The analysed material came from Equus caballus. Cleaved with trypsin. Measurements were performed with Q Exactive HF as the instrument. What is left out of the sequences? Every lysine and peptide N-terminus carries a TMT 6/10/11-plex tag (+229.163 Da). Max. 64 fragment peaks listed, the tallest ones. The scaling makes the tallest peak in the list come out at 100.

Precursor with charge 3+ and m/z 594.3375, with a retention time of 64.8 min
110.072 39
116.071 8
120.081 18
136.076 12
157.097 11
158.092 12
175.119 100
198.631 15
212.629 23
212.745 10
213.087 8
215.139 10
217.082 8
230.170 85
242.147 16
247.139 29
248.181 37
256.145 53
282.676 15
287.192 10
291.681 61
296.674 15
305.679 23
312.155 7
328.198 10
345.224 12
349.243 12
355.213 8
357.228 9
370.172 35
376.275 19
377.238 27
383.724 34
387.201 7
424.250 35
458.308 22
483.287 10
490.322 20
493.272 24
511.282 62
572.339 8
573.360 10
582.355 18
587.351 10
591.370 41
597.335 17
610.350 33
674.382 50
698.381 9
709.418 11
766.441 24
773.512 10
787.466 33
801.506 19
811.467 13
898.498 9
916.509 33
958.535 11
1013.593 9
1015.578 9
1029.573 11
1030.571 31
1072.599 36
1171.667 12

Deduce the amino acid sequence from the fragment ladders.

From precursor m/z 594.3375 and charge 3+, the neutral mass comes to 1779.991 Da.

Beginning at water plus a proton (19.018), read the y ions from the C-terminus:
y1 175.119: +156.101 = R
y3 345.224: +170.105 = perhaps A + V, or G + L/I (order unknown)
y4 458.308: +113.084 = L/I
y5 587.351: +129.043 = E
y6 674.382: +87.031 = S
y7 787.466: +113.084 = L/I
y8 916.509: +129.043 = E
y9 1015.578: +99.069 = V
y10 1072.599: +57.021 = G
y11 1171.667: +99.068 = V
Delta (MH+ - last y): 609.33 = residues not identified by this step

b series, reading in from the N-terminus, initial value a proton (1.007):
b1 287.192: +286.185 = G with the terminal +229.16
b2 424.250: +137.058 = H
b3 511.282: +87.032 = S
b4 610.350: +99.068 = V
b5 709.418: +99.068 = V
b6 766.441: +57.023 = G

Partial sequence: GHSVVGVELSEL<170.105>R. Read L as L or I.

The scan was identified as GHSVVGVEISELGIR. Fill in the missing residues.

GI accounts for the 170.105 gap (calc. 170.106).
Peptide mass: 1780.005 Da (calculated).

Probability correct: 99%
Peak identities:
imm H: 110.072
internal VG: 157.097
y1-NH3: 158.092
y1: 175.119
b2++: 212.629
internal SE: 217.082
cleaved tag: 230.170
b3-H2O++: 247.139
b3++: 256.145
b1: 287.192
b4-H2O++: 296.674
b4++: 305.679
y3-NH3: 328.198
y3: 345.224
b5++: 355.213
b6++: 383.724
b2: 424.250
y4: 458.308
a3: 483.287
b3-H2O: 493.272
b3: 511.282
a4: 582.355
y5: 587.351
b4: 610.350
y6: 674.382
b5: 709.418
b6: 766.441
y7: 787.466
y8-H2O: 898.498
y8: 916.509
y9: 1015.578
y10: 1072.599
y11: 1171.667
Apparently also in the isolation window: FLTPLPDR, 2+, precursor 594.35. Ions: y3 387.201, b2 490.322, b3 591.370, y5 597.335, y6 698.381, b5 801.506, y7 811.467, b7 1013.593